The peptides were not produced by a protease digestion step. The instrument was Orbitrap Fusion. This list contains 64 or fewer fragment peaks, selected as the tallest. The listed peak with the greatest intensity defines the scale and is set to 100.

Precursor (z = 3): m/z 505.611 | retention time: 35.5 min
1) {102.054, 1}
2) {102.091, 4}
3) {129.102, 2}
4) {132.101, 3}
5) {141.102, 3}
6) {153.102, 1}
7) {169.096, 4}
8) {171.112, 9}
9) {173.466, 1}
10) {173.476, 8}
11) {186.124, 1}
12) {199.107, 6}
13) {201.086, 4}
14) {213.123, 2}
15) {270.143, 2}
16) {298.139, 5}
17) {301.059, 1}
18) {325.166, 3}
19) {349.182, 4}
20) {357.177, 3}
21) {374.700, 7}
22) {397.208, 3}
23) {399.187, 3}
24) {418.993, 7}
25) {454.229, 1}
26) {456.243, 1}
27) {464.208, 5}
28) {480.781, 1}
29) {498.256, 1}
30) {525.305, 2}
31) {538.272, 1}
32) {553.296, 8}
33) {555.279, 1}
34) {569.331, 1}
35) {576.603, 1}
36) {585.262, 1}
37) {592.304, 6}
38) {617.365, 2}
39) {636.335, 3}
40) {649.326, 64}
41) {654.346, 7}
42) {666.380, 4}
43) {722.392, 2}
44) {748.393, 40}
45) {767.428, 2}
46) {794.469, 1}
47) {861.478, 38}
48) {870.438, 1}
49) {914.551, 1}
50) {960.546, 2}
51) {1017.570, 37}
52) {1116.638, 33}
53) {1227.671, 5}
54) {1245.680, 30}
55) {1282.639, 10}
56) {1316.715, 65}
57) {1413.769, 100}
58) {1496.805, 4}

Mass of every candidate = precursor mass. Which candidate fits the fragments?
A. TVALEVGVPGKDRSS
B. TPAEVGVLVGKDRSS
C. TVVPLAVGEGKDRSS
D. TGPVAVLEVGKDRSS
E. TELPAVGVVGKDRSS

The peptide is TPAEVGVLVGKDRSS (B). How many b and y ions match? 6 for A, 22 for B, 6 for C, 10 for D and 9 for E.

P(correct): 99%
Ions assigned: 1413.769 (y14); 1316.715 (y13); 649.326 (y6); 748.393 (y7); 861.478 (y8); 1017.570 (y10); 1116.638 (y11); 1245.680 (y12); 171.112 (a2); 553.296 (internal-PAEVGV); 654.346 (b7); 374.700 (y7^2); 592.304 (y5); 199.107 (b2); 1227.671 (y12-18); 298.139 (internal-PAE); 464.208 (y4); 169.096 (internal-PA); 201.086 (internal-AE); 349.182 (y3); 357.177 (internal-AEVG); 141.102 (internal-PA-28); 397.208 (internal-PAEV); 636.335 (b7-18); 399.187 (b4); 325.166 (y6^2); 270.143 (b3); 960.546 (y9); 767.428 (b8); 498.256 (b5); 480.781 (y9^2); 102.054 (Imm-E); 186.124 (internal-GK); 454.229 (internal-PAEVG); 555.279 (b6)